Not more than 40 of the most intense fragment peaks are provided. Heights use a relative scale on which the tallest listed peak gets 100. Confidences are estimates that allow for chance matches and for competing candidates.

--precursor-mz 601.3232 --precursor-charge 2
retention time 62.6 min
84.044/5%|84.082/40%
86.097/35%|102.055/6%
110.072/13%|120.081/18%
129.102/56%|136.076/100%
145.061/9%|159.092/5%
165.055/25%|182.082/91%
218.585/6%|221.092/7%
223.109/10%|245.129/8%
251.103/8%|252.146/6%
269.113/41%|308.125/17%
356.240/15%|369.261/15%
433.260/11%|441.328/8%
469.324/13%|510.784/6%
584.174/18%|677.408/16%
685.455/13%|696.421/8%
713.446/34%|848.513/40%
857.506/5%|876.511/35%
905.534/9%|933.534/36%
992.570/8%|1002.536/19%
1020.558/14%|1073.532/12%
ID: KARIPFYGSY
Est. probability: 99%
Elemental formula: C58H84N14O14
Monoisotopic mass: 1200.6291 Da
Intensity explained: 74%
From protein: Signal recognition particle subunit SRP54 (SRP54, P61011)
Residues: 154-163
Order taken from the database: A2-R3, P5-F6
Explained peaks:
* 136.076 = imm. Y
* 182.082 = y1
* 269.113 = y2
* 84.082 = imm. K-NH3
* 848.513 = a7
* 933.534 = b8
* 86.097 = imm. L/I
* 876.511 = b7
* 713.446 = b6
* 120.081 = imm. F
* 308.125 = y3-H2O
* 356.240 = b3
* 1020.558 = b9
* 469.324 = b4
* 685.455 = a6
* 1073.532 = y9
* 145.061 = GS internal
* 905.534 = a8
* 251.103 = y2-H2O
* 696.421 = b6-NH3
* 441.328 = a4
* 245.129 = PF internal
* 992.570 = a9
* 221.092 = YG internal
* 510.784 = b9++

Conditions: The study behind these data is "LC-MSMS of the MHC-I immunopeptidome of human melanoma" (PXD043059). Organism(s): Homo sapiens. Experimental condition: extract: MHC class I immunoprecipitated peptides. Sample preparation did not include digestion with a protease. The mass spectrometer used for acquisition was orbitrap.